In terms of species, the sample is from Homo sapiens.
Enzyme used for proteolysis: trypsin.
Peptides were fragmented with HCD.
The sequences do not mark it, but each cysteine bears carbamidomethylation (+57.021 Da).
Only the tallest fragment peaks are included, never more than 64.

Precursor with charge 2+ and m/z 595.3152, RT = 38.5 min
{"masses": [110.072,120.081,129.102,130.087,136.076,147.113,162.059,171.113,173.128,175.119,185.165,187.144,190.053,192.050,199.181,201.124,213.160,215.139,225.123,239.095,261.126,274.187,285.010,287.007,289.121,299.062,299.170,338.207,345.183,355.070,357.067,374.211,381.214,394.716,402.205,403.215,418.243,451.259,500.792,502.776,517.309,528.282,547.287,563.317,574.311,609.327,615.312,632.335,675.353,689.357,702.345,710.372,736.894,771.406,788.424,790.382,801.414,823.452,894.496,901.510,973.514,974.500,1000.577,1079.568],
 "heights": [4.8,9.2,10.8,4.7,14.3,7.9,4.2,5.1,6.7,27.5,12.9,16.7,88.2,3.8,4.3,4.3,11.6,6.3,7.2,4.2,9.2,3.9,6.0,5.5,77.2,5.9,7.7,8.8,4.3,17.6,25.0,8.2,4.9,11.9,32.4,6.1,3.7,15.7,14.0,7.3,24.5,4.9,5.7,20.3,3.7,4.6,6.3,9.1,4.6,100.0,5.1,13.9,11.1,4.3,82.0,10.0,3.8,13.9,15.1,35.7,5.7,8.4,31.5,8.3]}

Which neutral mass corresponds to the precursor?
1188.616 Da [(m/z − 1.00728) × 2].

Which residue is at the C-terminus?
The residue is arginine (R).

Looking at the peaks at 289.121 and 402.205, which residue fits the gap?
It works out to 113.084, which fits leucine or isoleucine (L/I) (residue mass 113.084).

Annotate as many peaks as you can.
a1 = 162.059, y1 = 175.119, internal VL-CO = 185.165, b1 = 190.053, internal VL = 213.160, b2-CH4SO = 225.123, a2 = 261.126, b2 = 289.121, b3-CH4SO = 338.207, y6++ = 345.183, a3 = 374.211, y7++ = 394.716, b3 = 402.205, y3 = 418.243, y8++ = 451.259, y9++ = 500.792, y4 = 517.309, parent-CH4SO++ = 563.317, b6-CH4SO = 609.327, y5-NH3 = 615.312, y5 = 632.335, y6 = 689.357, y7-NH3 = 771.406, y7 = 788.424, y8 = 901.510, y9 = 1000.577

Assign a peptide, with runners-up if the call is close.
(+42.01)-M(+15.99)VLVGDVKDR (prob. 99%)

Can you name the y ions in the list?
y1, y3, y4, y5, y6, y7, y8 and y9.

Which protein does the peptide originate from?
Ribose-phosphate pyrophosphokinase 1 (PRPS1, P60891), residues 205 to 214 (other genes whose proteins hold it: 1).